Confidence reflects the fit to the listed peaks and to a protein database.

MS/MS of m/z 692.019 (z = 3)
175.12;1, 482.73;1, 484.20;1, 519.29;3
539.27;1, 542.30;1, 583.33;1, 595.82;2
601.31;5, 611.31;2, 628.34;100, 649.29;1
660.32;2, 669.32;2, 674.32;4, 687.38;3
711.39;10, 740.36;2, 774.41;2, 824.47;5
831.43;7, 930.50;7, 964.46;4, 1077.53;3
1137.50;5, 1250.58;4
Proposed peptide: no reliable match

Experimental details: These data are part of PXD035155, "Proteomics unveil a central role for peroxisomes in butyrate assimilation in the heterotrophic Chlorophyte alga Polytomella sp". The sample originates from Polytomella sp. SAG 198.80. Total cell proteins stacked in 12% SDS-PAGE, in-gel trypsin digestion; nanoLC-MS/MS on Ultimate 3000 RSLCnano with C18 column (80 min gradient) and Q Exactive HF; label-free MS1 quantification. Sample details: strain: SAG 198.80; material: cells; medium: HBP medium with butyrate (1 gC/L); time: exponential growth phase. The protease here was trypsin. Acquisition instrument: Q Exactive HF.